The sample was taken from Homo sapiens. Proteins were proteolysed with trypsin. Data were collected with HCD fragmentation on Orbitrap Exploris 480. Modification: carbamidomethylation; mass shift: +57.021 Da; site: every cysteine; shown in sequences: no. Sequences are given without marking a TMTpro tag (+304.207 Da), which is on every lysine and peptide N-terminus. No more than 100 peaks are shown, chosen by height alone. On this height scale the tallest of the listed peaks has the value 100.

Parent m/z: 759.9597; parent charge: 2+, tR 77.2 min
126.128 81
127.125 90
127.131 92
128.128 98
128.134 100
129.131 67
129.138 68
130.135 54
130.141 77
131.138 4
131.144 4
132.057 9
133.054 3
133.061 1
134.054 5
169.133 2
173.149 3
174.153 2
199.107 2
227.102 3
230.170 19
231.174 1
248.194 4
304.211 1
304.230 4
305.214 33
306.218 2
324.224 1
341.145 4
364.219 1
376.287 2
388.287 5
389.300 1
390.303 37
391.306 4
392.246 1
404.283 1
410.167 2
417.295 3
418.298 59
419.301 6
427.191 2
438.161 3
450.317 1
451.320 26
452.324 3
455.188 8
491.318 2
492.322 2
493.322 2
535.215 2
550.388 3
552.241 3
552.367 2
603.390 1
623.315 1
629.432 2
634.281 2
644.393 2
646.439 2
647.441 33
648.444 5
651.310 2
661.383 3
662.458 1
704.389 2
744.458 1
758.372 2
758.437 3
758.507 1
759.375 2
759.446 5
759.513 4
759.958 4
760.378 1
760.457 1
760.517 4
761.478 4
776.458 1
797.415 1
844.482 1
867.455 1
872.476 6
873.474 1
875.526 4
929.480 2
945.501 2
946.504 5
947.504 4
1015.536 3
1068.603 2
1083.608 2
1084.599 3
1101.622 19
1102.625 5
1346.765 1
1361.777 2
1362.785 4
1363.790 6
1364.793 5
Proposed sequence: IPENNPVK
Assignment confidence: 99%
Precursor error: -0.9 ppm
Source protein: Junctional adhesion molecule A (F11R, Q9Y624)
Order not fixed by the main ion series: P2-E3
Fragment assignments: tag reporter (128.134), tag reporter (128.128), tag reporter (127.131), tag reporter (127.125), tag reporter (126.128), tag reporter (130.141), tag reporter (129.138), tag reporter (129.131), b1 (418.298), tag reporter (130.135), a1 (390.303), tag ion (305.214), y3 (647.441), y1 (451.320), y7 (1101.622), internal PENN (455.188), b5 (872.476), b1 isotope (419.301), y3 isotope (648.444), y7 isotope (1102.625), parent++ (759.958), y5 (875.526), internal PEN (341.145), a1 isotope (391.306), tag reporter (131.144), tag reporter (131.138), internal PE (227.102), y1 isotope (452.324), y7-NH3 (1084.599), internal PENNP (552.241), y2 (550.388), tag ion isotope (306.218), b3 (644.393), internal PENNPV (651.310), y3-H2O (629.432), internal PE-CO (199.107), b7 (1068.603), y7-H2O (1083.608), a5 (844.482), b5 isotope (873.474), parent++ isotope (760.457), y4-NH3 (744.458)